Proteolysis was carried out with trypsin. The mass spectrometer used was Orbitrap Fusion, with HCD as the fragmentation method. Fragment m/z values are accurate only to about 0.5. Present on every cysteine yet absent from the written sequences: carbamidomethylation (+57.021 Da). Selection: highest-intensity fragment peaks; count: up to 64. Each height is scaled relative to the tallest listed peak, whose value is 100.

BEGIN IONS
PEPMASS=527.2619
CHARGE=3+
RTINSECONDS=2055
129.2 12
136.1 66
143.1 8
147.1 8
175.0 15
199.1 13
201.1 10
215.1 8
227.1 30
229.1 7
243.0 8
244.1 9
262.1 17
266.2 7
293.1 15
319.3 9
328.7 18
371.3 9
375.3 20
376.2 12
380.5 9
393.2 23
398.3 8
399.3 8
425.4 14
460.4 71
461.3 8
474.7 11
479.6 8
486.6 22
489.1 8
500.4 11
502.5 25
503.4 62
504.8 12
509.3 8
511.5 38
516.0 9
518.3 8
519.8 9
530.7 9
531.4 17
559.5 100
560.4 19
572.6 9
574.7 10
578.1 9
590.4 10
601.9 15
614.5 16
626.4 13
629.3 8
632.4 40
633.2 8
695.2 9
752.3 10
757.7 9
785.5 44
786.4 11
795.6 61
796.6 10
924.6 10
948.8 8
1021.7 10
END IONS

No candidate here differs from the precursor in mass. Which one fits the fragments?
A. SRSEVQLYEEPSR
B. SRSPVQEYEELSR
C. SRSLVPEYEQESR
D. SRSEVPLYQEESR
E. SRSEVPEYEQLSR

The answer is E, SRSEVPEYEQLSR. Count the b and y ions that match: 8 for A, 8 for B, 4 for C, 12 for D and 18 for E.

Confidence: firm, 99%
Fragment matches:
136.1: Imm-Y
227.1: b2-NH3
244.1: b2 or y2-H2O
262.1: y2
328.7: b6(2+)
375.3: y3
393.2: b7(2+)
398.3: y6(2+)
460.4: b4
461.3: b4 iso1
474.7: b8(2+)
503.4: y4
511.5: y8(2+)
559.5: b5
560.4: b5 iso1
614.5: y5-H2O
632.4: y5
785.5: b7
786.4: b7 iso1
795.6: y6
796.6: y6 iso1
924.6: y7
1021.7: y8